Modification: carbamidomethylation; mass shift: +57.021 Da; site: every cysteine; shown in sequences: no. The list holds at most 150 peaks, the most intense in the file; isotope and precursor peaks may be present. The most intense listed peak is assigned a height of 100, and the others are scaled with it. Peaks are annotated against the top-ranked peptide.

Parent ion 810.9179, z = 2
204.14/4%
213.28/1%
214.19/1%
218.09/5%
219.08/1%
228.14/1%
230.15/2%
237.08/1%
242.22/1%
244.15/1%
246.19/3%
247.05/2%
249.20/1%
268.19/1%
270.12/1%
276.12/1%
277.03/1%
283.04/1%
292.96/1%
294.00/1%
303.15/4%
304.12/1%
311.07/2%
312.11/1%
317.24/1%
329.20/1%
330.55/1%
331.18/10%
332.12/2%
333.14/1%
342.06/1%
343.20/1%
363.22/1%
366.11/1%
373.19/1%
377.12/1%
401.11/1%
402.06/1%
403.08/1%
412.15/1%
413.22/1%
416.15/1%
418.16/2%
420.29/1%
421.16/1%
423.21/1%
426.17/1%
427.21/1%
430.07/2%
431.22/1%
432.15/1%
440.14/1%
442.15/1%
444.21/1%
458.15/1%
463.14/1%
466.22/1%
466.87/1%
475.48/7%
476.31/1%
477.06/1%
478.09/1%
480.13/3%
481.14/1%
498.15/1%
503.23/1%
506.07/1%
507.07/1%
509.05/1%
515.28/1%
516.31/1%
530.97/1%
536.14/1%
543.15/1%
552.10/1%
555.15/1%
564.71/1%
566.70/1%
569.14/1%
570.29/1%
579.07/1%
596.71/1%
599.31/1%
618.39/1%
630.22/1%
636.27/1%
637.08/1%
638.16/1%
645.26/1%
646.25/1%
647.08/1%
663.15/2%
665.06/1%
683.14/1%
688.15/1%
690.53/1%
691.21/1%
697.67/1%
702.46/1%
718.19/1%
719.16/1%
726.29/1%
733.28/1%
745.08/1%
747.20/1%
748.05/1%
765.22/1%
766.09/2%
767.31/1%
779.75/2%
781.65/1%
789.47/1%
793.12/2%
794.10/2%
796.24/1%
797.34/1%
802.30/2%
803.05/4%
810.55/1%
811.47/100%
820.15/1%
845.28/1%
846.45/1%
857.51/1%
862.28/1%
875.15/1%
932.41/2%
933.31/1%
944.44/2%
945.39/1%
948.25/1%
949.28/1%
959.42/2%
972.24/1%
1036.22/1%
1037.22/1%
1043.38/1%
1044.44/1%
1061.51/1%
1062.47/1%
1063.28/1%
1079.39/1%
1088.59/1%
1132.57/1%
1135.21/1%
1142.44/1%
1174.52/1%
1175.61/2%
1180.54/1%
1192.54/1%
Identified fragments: 480.13 y4+, 636.27 y5+ +R, 765.22 y6+ +E, 862.28 y7+ +P, 949.28 y8+ +S, 475.48 y8++, 218.09 b2+ +CG, 331.18 b3+ +I, 430.07 b4+ +V, 543.15 b5+ +L, 463.14 y4-NH3+, 932.41 y8-NH3+, 1061.51 y9-NH3+, 1174.52 y10-NH3+, 412.15 b4-H2O+, 303.15 a3+, 515.28 a5+, 933.31 y8-NH3+ M+1
Proposed peptide: CGIVLESPERPAHR (0.99)
Elemental formula: C68H113N23O21S
Monoisotopic mass: 1619.8202 Da
Share of listed intensity explained: 16%
Bonds covered: 9 of 13
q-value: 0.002
From protein: Uncharacterized oxidoreductase YcsN (ycsN, P42972)
Species: Bacillus subtilis
Measured neutral mass: 1619.821 Da
Residues the ladder does not order: C1-G2, P11-R14

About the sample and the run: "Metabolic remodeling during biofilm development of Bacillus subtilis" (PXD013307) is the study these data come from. Origin (species): Bacillus subtilis subsp. subtilis NCIB 3610 = ATCC 6051 = DSM 10. Peptides were produced with trypsin as the protease. Fragmented using HCD. Fragment tolerance: 0.5 m/z.